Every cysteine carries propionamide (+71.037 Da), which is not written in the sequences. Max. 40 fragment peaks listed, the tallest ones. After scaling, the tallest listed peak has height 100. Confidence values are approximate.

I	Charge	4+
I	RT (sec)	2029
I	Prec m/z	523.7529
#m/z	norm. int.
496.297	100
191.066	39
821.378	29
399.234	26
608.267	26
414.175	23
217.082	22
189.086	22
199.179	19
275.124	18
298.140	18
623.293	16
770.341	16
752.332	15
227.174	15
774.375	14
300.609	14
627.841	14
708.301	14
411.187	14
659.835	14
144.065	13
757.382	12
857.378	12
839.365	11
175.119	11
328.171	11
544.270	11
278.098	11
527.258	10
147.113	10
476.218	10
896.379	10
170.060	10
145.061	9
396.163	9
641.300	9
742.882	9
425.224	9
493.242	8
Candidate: DTVTQDNGIRPSSLDQM[Oxidation]AK, 90%
Theoretical neutral mass: 2090.9902 Da | Share of listed intensity explained: 26% | Backbone bonds with an ion: 6 of 18 | Protein: Trifunctional enzyme subunit beta, mitochondrial (HADHB, O46629) | Species: Bos taurus
Assigned peaks: 147.113 y1; 189.086 a2; 217.082 b2; 298.140 b3-18; 476.218 y4-17; 493.242 y4; 544.270 y5-64; 608.267 y5; 627.841 y12-64^2+; 659.835 y12^2+; 742.882 b14^2+; 774.375 y14^2+

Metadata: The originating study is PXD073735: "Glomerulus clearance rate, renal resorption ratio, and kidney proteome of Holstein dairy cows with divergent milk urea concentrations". Organism(s): Bos taurus. Conditions of this sample: strain: German Holstein; material: kidney cortex and medulla; medium: total mixed ration, 15% crude protein. enzyme=trypsin. Instrument: Q Exactive HF.